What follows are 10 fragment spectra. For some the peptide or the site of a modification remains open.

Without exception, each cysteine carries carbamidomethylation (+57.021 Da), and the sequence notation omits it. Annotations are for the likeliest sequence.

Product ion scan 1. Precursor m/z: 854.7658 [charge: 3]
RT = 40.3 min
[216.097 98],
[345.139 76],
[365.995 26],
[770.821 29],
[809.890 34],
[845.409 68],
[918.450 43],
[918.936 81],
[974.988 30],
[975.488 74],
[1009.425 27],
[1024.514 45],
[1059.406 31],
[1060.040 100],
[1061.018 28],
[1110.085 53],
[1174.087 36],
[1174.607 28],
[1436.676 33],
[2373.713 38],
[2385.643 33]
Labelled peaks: 918.450 is y16²⁺, 974.988 is y17²⁺, 1024.514 is y18²⁺, 1060.040 is y19²⁺, 1174.087 is y21²⁺, 216.097 is b2, 345.139 is b3
Suggested sequence: SQEVAVIFAQDTDHKAQYEALAK (0.90)
Mass error: -0.2 ppm
Backbone bonds with an ion: 6 of 22
Taxon: Caenorhabditis elegans

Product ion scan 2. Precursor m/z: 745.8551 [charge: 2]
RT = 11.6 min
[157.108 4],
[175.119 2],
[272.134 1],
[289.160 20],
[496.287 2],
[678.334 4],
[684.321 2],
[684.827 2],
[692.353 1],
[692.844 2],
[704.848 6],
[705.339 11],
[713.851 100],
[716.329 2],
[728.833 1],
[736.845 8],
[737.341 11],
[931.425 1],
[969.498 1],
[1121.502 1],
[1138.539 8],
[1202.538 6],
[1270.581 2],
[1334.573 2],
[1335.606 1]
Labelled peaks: 175.119 is y1, 289.160 is y2, 496.287 is b4, 1202.538 is b11, 157.108 is y1-H2O, 272.134 is y2-NH3, 931.425 is y9-CH4SO, 713.851 is p-CH4SO²⁺, 736.845 is p-H2O²⁺, 737.341 is p-NH3²⁺
Suggested sequence: RPIEVGSSM(+15.99)NDNR (0.90)
Mass error: +0.9 ppm
Backbone bonds with an ion: 3 of 12
Taxon: Caenorhabditis elegans

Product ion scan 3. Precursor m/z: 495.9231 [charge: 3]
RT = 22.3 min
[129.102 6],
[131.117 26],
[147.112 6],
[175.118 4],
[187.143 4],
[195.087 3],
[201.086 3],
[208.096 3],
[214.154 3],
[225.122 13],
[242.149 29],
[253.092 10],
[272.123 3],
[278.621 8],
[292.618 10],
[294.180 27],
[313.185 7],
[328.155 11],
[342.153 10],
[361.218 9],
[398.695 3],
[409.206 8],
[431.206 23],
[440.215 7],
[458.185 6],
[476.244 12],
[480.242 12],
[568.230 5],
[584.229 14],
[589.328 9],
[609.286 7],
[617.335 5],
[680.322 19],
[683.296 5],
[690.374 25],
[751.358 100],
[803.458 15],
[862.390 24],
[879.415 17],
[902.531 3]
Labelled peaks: 175.118 is y1, 361.218 is y3, 476.244 is y4, 589.328 is y5, 690.374 is y6, 803.458 is y7, 902.531 is y8, 617.335 is y11²⁺, 253.092 is b2, 584.229 is b5, 292.618 is b5²⁺, 683.296 is b6, 342.153 is b6²⁺, 398.695 is b7²⁺, 879.415 is b8-H2O, 440.215 is b8-H2O²⁺
Suggested sequence: DHHGHVLTIDVSR (0.99)
Mass error: -0.6 ppm
Backbone bonds with an ion: 8 of 12
Taxon: Caenorhabditis elegans

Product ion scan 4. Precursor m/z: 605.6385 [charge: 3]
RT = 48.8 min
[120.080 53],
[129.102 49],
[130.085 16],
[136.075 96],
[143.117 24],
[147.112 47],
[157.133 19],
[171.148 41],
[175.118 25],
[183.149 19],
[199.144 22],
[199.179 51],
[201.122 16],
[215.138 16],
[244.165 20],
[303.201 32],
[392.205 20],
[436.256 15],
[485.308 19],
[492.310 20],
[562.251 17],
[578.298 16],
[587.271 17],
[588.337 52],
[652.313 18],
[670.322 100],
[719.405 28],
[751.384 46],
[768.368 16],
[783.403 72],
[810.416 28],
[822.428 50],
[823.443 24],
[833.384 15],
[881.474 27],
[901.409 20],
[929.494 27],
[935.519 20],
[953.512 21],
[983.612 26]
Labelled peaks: 147.112 is y1, 436.256 is y4, 670.322 is y6, 783.403 is y7, 392.205 is y7²⁺, 953.512 is y9, 199.144 is b2, 129.102 is y1-H2O, 130.085 is y1-NH3, 201.122 is y2-NH3, 652.313 is y6-H2O, 719.405 is y7-CH4SO, 901.409 is b10-H2O, 171.148 is a2, 120.080 is Imm-F
Suggested sequence: VVM(+15.99)DVGSGTGILSM(+15.99)FAAK (0.90)
Mass error: -1.0 ppm
Backbone bonds with an ion: 6 of 17
Taxon: Caenorhabditis elegans

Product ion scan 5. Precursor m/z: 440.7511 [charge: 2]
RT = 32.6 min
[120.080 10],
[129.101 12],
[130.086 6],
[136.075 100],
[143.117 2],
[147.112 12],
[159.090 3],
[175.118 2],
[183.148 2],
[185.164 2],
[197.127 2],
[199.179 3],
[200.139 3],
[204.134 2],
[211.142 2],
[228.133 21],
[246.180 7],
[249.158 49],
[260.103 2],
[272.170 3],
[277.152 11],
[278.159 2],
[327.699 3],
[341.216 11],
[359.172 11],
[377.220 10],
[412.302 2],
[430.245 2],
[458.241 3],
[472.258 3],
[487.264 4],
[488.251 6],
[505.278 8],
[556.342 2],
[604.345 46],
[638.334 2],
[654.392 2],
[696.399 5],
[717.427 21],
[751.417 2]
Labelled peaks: 147.112 is y1, 246.180 is y2, 377.220 is y3, 505.278 is y4, 604.345 is y5, 717.427 is y6, 277.152 is b2, 129.101 is y1-H2O, 130.086 is y1-NH3, 487.264 is y4-H2O, 488.251 is y4-NH3, 249.158 is a2, 200.139 is VQ-CO internal, 228.133 is VQ internal, 260.103 is QM internal, 341.216 is LVQ internal, 359.172 is VQM internal, 458.241 is VQMV internal, 472.258 is LVQM internal, 136.075 is Imm-Y
Suggested sequence: YLVQMVK (0.99)
Mass error: -1.3 ppm
Backbone bonds with an ion: 6 of 6
Taxon: Caenorhabditis elegans

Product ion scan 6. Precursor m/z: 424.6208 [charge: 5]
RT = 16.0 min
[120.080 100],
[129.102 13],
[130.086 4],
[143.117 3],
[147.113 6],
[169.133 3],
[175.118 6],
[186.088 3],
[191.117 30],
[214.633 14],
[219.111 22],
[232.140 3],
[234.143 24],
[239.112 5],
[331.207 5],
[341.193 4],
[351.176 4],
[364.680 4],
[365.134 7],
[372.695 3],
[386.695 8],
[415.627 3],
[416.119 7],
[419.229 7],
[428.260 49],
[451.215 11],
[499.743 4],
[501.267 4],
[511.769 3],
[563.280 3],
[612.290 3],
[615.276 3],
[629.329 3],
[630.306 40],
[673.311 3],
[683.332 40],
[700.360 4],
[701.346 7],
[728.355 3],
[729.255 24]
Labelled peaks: 147.113 is y1, 419.229 is y9²⁺, 511.769 is y11²⁺, 673.311 is b7, 386.695 is b8²⁺, 451.215 is b9²⁺, 499.743 is b10²⁺, 130.086 is y1-NH3, 129.102 is a2
Suggested sequence: GVHNHGAVEPVGQAGSHAGLPK (0.90)
Mass error: -2.0 ppm
Backbone bonds with an ion: 7 of 21

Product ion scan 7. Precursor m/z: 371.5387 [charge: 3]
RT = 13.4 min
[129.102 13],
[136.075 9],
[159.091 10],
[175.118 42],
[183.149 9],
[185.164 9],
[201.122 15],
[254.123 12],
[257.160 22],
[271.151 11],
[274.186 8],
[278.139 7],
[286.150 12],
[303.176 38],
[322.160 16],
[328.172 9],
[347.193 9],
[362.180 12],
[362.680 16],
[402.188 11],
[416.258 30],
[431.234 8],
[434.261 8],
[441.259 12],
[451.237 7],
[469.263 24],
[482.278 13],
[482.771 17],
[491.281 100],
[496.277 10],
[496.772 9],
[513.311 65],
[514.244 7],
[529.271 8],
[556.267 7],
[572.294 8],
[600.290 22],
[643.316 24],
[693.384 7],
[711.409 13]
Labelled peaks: 175.118 is y1, 303.176 is y2, 416.258 is y3, 513.311 is y4, 257.160 is y4²⁺, 711.409 is y6, 434.261 is y7²⁺, 491.281 is y8²⁺, 402.188 is b3, 600.290 is b5, 286.150 is y2-NH3, 482.278 is y8-H2O²⁺, 482.771 is y8-NH3²⁺, 572.294 is a5, 271.151 is NR internal
Suggested sequence: MNRPTPIQR (0.99)
Mass error: +2.0 ppm
Backbone bonds with an ion: 7 of 8
Taxon: Caenorhabditis elegans

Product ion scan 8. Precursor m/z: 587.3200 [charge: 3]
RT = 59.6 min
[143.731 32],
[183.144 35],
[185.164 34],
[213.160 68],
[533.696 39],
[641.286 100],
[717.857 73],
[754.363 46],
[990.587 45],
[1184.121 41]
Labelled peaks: 641.286 is y5, 754.363 is y6, 717.857 is y12²⁺, 213.160 is b2, 185.164 is a2
Suggested sequence: LVIPPLMNQISEYSR (0.90)
Mass error: +2.5 ppm
Backbone bonds with an ion: 4 of 14
Taxon: Caenorhabditis elegans

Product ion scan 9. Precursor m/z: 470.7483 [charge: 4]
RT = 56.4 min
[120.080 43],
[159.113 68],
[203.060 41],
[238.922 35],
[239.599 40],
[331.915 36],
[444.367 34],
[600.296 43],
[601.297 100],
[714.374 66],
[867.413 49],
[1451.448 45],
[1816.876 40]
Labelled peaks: 867.413 is y7, 601.297 is b5, 714.374 is b6, 120.080 is Imm-F
Suggested sequence: RLESDLLSVFMFHGTK (0.60)

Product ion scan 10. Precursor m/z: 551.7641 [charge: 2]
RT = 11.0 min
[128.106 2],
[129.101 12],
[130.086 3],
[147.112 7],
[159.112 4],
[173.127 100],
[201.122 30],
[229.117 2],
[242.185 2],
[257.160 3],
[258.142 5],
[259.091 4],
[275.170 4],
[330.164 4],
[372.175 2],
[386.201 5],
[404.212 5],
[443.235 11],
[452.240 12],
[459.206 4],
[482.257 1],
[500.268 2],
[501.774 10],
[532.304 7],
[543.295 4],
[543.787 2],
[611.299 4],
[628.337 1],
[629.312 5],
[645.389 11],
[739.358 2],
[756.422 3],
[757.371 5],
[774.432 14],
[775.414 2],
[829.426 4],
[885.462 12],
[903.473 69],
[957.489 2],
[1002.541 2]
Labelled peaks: 147.112 is y1, 129.101 is y1-H2O, 130.086 is y1-NH3, 159.112 is a2
Suggested sequence: SVDGHEALM(+15.99)K (0.60)

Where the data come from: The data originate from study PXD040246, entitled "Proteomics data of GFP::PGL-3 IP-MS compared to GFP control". Taxonomy: Caenorhabditis elegans. Recorded for this sample: material: embryos; treatment: heat stress (26 °C); extract: GFP-Trap immunoprecipitation. Digestion: trypsin. Spectra from Orbitrap Exploris 480, fragmentation method HCD.